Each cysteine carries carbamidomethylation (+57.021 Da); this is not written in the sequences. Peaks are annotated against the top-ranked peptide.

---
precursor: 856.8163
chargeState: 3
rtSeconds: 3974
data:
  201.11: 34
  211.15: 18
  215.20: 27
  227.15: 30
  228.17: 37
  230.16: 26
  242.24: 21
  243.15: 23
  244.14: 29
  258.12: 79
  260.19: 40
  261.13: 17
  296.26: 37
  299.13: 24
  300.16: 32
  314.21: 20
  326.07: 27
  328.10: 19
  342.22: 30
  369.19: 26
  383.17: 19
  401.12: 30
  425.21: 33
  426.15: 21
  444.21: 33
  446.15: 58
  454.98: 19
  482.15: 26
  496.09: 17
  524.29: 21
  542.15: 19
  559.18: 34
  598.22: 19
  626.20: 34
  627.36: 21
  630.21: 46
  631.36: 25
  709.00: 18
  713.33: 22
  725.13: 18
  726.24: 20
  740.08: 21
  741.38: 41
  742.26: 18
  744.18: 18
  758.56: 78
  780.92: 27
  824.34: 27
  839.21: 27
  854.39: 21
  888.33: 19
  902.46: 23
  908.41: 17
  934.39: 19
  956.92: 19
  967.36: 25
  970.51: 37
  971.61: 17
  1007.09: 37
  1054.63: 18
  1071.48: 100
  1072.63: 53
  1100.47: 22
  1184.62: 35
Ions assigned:
| m/z | ion |
|---|---|
| 1071.48 | y10 |
| 758.56 | y7 |
| 446.15 | y4 |
| 1072.63 | y10 isotope |
| 630.21 | y6 |
| 260.19 | y2 |
| 970.51 | y9 |
| 1184.62 | y11 |
| 559.18 | y5 |
| 201.11 | b2 |
| 401.12 | b4 |
| 482.15 | b5-H2O |
| 631.36 | y6 isotope |
| 243.15 | y2-NH3 |
| 314.21 | b3 |
| 383.17 | b4-H2O |
| 542.15 | y5-NH3 |
| 908.41 | b9-H2O |
| 971.61 | y9 isotope |
Match: LSLSVQNLANTNEITIVQAIGELK (99%)
Mods: none
Monoisotopic mass: 2567.4170 Da
Cleavages seen: 11 of 23
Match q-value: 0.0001
Protein's organism: Bacillus subtilis
Measured neutral mass: 2567.427 Da

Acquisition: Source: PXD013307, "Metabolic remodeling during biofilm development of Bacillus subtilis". The biological material was derived from Bacillus subtilis subsp. subtilis NCIB 3610 = ATCC 6051 = DSM 10. Conditions of this sample: strain: NCIB 3610; material: pellicle biofilm cells; time: 32 h. Proteolytic enzyme: trypsin. The data were collected using HCD fragmentation. Fragment tolerance: 0.5 m/z.